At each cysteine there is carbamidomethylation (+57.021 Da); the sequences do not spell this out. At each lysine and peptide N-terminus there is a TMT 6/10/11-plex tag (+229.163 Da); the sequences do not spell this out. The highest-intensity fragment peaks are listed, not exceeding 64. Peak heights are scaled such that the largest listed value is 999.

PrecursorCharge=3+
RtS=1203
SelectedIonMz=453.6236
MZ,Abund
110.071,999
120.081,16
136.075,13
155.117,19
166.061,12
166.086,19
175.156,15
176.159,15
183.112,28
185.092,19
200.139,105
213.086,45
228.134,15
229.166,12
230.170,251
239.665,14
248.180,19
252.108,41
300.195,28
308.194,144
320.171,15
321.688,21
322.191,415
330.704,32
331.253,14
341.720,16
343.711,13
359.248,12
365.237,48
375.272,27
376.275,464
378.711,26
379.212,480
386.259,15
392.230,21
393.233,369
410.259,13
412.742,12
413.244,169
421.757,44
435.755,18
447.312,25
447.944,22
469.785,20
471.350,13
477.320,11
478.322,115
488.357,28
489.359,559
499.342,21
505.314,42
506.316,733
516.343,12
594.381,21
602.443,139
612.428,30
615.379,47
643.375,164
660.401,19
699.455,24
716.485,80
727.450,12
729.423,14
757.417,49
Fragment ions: 376.275 = y1 +K, 489.359 = y2 +L, 602.443 = y3 +I, 716.485 = y4 +N, 393.233 = b1 +Y, 506.316 = b2 +I, 643.375 = b3 +H, 322.191 = b3++, 757.417 = b4 +N, 379.212 = b4++, 435.755 = b5++ +I, 359.248 = y1-NH3, 471.350 = y2-H2O, 699.455 = y4-NH3, 365.237 = a1, 478.322 = a2, 615.379 = a3, 729.423 = a4, 447.944 = parent-NH3+++, 200.139 = NI-CO internal, 228.134 = NI internal, 252.108 = HN internal, 110.071 = immonium H, 136.075 = immonium Y, 230.170 = tag ion
Proposed peptide: YIHNILK (85%); YIHNLIK (15%)
Modified residues: only the fixed ones
Chemical formula: C59[13C]8H109N13[15N]2O14
Monoisotopic mass: 1357.8488 Da
Explained intensity: 83%
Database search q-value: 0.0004

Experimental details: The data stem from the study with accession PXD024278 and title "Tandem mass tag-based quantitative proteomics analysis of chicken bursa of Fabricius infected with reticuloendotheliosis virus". Organism: Gallus gallus. Experimental condition: strain: specific-pathogen-free chicken; material: bursa of Fabricius; fraction: 5. The proteins had been digested by trypsin. Fragment spectra were generated by HCD and measured on Q Exactive Plus.